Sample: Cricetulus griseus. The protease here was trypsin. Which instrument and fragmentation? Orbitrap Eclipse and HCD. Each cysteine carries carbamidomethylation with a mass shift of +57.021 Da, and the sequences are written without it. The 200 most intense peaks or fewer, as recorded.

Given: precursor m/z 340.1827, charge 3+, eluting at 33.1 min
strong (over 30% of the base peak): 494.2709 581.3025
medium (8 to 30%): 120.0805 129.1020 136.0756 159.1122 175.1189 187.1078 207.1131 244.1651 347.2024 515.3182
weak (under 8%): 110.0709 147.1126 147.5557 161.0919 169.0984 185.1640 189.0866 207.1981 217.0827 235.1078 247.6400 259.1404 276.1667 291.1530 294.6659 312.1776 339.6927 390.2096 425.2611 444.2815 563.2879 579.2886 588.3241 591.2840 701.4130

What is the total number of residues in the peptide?
It contains 8 residues.

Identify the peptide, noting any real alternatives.
TSEIYIHR (99%)

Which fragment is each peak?
175.12 = y1+, 312.18 = y2+, 425.26 = y3+, 588.32 = y4+, 294.67 = y4++, 701.41 = y5+, 189.09 = b2+, 161.09 = a2+, 110.07 = imm. H, 136.08 = imm. Y

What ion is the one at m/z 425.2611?
m/z 425.2611 is identified as y3+, representing the last 3 residues (IHR), charge 1+.

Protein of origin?
ATP-dependent RNA helicase (Ddx24, A0A8C2LMX8), residues 698 to 705.

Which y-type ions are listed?
y1, y2, y3, y4 and y5.